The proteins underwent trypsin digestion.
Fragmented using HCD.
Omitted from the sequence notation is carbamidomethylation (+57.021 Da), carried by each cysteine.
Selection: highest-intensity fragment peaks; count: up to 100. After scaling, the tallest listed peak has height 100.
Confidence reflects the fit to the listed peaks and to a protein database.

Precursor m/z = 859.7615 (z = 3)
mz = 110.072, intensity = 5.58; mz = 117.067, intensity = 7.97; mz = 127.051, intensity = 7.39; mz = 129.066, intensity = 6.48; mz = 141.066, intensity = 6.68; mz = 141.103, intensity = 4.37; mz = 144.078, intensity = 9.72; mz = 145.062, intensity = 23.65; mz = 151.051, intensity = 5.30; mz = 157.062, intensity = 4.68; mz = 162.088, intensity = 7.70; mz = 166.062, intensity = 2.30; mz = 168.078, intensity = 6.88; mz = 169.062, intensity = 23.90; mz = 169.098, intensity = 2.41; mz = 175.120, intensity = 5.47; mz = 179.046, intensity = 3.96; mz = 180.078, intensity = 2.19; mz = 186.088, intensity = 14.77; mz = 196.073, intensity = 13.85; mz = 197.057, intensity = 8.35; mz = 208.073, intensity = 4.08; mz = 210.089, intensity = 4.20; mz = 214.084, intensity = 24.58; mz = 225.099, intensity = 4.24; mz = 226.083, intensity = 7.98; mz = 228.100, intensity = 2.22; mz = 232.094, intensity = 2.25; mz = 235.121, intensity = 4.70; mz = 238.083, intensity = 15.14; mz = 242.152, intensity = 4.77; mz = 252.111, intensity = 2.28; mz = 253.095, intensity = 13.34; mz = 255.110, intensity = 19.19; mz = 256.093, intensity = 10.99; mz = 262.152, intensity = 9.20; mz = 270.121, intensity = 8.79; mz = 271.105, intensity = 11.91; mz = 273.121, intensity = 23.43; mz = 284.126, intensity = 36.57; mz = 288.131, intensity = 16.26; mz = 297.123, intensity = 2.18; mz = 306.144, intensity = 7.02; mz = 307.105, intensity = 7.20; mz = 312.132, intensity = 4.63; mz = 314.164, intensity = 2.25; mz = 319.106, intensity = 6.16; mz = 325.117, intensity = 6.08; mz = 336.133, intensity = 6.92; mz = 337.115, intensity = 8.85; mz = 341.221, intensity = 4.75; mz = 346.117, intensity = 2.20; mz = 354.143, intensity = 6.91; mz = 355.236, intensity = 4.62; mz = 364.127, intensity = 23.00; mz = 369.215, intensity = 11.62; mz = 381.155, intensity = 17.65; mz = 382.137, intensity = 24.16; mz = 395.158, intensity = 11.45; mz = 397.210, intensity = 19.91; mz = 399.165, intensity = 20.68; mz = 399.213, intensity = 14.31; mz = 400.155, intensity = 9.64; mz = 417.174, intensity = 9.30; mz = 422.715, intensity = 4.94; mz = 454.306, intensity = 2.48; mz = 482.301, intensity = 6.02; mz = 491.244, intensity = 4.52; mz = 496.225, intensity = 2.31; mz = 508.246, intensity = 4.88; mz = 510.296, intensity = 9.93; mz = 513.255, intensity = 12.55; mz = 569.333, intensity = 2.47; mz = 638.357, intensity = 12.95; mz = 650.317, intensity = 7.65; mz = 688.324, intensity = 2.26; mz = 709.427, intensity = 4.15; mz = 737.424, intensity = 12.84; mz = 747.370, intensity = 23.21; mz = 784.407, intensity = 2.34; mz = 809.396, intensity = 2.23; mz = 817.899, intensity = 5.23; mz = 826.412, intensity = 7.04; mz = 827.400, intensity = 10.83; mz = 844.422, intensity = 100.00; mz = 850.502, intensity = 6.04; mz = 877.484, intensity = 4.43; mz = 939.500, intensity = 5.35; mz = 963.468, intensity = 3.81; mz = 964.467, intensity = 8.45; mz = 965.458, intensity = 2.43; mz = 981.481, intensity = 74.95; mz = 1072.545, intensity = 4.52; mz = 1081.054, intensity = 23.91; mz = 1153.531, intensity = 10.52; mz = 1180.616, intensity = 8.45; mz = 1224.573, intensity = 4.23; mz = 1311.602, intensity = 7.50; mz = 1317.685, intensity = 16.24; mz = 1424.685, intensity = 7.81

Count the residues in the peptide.
25 amino acid residues.

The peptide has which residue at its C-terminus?
Arginine, written R.

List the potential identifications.
1. GSSGQPADLLQVLSAGDHPPHNHSR, probability 0.99

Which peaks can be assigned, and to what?
844.422 [y7], 981.481 [y8], 284.126 [int(PAD)], 214.084 [b3-18], 1081.054 [y20^2+], 145.062 [b2], 273.121 [int(SGQ)], 747.370 [y6], 399.165 [b5-18], 397.210 [int(PADL)], 255.110 [int(SGQ-18)], 381.155 [int(AGDH)], 186.088 [int(GQ)], 399.213 [y3], 253.095 [int(DH)], 638.357 [int(PADLLQ)], 513.255 [y4], 271.105 [b4-18], 827.400 [y7-17], 1153.531 [y10], 510.296 [int(PADLL)], 417.174 [b5], 262.152 [y2], 117.067 [a2], 1424.685 [y13], 650.317 [y5], 1311.602 [y12], 127.051 [b2-18], 826.412 [y15^2+], 129.066 [int(AG)], 110.072 [immonium H], 175.120 [y1], 939.500 [y17^2+], 817.899 [y15-17^2+], 422.715 [y7^2+], 242.152 [int(LQ)], 341.221 [int(LQV)], 235.121 [int(HP)], 355.236 [int(LLQ)], 1072.545 [y20-17^2+], 491.244 [y8^2+], 141.103 [int(PA-28)], 225.099 [int(HS)], 1224.573 [y11], 963.468 [y8-18], 454.306 [int(LLQV)], 169.098 [int(PA)], 496.225 [y4-17], 252.111 [int(HN)], 232.094 [b3]

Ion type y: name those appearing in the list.
y1, y2, y3, y4, y5, y6, y7, y8, y10, y11, y12, y13, y15, y17 and y20.